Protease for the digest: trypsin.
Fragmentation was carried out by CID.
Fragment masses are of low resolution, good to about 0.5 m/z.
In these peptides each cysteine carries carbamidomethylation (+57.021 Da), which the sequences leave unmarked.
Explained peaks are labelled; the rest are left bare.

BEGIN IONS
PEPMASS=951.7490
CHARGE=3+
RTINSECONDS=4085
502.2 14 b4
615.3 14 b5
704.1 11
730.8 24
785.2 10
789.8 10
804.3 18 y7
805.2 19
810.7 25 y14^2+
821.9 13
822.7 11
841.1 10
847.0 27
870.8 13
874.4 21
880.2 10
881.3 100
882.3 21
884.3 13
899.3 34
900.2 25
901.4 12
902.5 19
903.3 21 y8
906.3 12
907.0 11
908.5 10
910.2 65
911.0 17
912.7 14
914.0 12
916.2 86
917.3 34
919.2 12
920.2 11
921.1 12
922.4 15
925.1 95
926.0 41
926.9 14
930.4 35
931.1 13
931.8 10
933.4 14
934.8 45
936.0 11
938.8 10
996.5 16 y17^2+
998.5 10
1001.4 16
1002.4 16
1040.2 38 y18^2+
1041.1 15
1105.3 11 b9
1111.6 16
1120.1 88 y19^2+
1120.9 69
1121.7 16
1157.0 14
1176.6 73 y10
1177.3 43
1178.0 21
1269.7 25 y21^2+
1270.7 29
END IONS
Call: N[Deamidated]SLWICSNEECPGECLVTGQSHFK 0.85; else anything else 0.15
Modifications: deamidation on N1
Calculated mass: 2852.2204 Da
Error: +1.7 ppm
Explained intensity: 21%
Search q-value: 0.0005
Precursor neutral mass: 2852.225 Da